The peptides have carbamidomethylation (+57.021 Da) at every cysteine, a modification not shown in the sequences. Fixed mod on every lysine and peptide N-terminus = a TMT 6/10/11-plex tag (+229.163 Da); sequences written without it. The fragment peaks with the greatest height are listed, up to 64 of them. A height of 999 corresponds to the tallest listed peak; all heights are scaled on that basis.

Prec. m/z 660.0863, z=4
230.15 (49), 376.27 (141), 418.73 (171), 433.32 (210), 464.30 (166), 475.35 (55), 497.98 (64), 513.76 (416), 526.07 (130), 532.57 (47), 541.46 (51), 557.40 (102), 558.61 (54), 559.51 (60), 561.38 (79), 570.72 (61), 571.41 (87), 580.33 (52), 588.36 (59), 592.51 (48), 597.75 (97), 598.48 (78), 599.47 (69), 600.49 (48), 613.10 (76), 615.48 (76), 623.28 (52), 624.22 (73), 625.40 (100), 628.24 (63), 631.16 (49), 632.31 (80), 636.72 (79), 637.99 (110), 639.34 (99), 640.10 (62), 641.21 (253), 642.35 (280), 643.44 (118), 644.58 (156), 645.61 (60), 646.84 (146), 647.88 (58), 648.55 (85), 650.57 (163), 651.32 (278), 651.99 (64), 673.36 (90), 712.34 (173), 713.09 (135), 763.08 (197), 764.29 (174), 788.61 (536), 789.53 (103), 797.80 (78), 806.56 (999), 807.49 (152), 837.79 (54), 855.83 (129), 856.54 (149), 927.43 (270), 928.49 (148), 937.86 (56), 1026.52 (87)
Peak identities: [(497.98, "y6++"), (541.46, "y7++ +S"), (712.34, "y10++ +NDL"), (763.08, "y11++ +T"), (806.56, "y12++ +S"), (855.83, "y13++ +V"), (927.43, "b6"), (1026.52, "b7 +V"), (513.76, "b7++"), (928.49, "b6 isotope")]
Putative IDs:
1. GTTDCYVSTNDLSYEGLKR	99%
Modified residues: only the fixed ones | Molecular formula: C107[13C]8H183N27[15N]2O39S | Calculated monoisotopic mass: 2636.3158 Da | Precursor error: +0.1 ppm | Intensity explained: 30% | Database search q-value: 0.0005 | From protein: Uncharacterized protein (Synpcc7942_1127, Q31P62) | Residues: 83-101 | Species: Synechococcus elongatus | Measured neutral mass: 2636.316 Da

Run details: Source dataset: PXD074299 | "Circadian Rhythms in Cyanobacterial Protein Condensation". Sample origin: Synechococcus elongatus PCC 7942 = FACHB-805. Recorded for this sample: strain: PCC 7942; time: dawn; extract: insoluble pellet fraction. The digest was prepared with trypsin. The mass spectrometer used was Orbitrap Fusion Lumos, with CID as the fragmentation method. Fragment m/z values are accurate only to about 0.5.